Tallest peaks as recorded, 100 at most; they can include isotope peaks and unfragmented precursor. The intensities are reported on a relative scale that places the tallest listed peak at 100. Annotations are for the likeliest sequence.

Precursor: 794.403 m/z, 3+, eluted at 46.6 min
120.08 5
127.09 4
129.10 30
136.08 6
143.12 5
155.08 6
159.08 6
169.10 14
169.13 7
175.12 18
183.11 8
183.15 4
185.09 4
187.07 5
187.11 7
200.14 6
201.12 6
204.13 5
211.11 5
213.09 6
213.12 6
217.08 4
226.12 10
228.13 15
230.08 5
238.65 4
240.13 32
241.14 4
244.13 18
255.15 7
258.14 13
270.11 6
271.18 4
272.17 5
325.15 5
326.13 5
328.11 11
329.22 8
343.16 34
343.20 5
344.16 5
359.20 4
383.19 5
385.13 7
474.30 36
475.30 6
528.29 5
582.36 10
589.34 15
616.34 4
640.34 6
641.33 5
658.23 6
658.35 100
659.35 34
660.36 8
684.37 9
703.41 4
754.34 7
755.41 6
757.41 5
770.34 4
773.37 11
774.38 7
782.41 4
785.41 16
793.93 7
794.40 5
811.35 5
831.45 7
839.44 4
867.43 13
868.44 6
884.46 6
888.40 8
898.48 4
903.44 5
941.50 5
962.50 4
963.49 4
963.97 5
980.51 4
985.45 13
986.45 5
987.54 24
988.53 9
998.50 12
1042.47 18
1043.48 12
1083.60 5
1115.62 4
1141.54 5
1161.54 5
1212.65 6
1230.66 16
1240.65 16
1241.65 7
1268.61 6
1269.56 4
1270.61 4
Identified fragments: 175.12 [y(1)], 200.14 [a(2)], 211.11 [b(2)-NH3], 228.13 [b(2)], 255.15 [y(2)-NH3], 270.11 [internal GPD], 272.17 [y(2)], 325.15 [b(3)-H2O], 326.13 [b(3)-NH3], 328.11 [internal PDD], 343.16 [b(3)], 344.16 [b(3) iso1], 359.20 [y(3)], 385.13 [internal GPDD], 640.34 [y(6)-H2O], 658.35 [y(6)], 659.35 [y(6) iso1], 660.36 [y(6) iso2], 773.37 [y(7)], 794.40 [precursor+++], 888.40 [y(8)], 980.51 [b(9)-H2O], 985.45 [y(9)], 986.45 [y(9) iso1], 1042.47 [y(10)], 1043.48 [y(10) iso1], 1141.54 [y(11)], 1212.65 [a(11)], 1240.65 [b(11)], 1241.65 [b(11) iso1]
Hits:
#1 LNDLPTRTSIEVGPDDPTTSPR, 0.99
Modifications: none
Chemical formula: C100H165N29O38
Monoisotopic mass: 2380.1870 Da
Bonds covered: 11 of 21
Protein match: Uncharacterized protein (CNMCM8927_002701, A0AAN5YUE2)
Location: 555-576
Observed mass: 2380.187 Da
Stretches of unproven order: L1-N2, L4-E11, P17-T19

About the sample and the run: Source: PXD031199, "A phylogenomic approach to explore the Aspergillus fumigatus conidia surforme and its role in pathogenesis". The sample: material: conidial surface peptides (trypsin shaving); medium: potato dextrose agar. Peptides were produced with trypsin as the protease. Spectra were acquired on Q Exactive HF.